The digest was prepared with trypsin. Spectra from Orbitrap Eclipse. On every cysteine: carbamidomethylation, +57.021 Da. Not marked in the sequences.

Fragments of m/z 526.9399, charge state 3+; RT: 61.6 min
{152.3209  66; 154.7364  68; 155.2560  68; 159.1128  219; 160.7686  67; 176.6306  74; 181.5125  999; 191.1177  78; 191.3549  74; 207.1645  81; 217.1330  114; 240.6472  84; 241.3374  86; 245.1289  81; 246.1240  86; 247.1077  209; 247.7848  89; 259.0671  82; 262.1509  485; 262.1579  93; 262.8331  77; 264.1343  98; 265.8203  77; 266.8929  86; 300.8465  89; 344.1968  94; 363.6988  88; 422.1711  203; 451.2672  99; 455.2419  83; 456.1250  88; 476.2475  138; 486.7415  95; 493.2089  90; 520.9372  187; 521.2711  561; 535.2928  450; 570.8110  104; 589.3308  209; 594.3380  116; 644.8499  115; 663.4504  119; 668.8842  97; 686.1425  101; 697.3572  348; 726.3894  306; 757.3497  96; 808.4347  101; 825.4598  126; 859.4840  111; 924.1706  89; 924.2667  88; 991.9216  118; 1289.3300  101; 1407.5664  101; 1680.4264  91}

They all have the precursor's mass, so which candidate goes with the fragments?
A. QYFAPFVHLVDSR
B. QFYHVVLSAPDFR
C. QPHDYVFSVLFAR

Which one? A, QYFAPFVHLVDSR. The matched b and y ions number 8 for A, 1 for B and 0 for C.

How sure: secure
Peak labels: 262.1509 = y2 | 476.2475 = y4 | 589.3308 = y5 | 726.3894 = y6 | 363.6988 = y6^2+ | 825.4598 = y7 | 535.2928 = y9^2+ | 570.8110 = y10^2+ | 808.4347 = y7-17 | 422.1711 = b3-17 | 493.2089 = b4-17 | 486.7415 = b8-18^2+ | 264.1343 = a2 | 520.9372 = precursor-18^3+ | 344.1968 = PFV internal | 594.3380 = PFVHL internal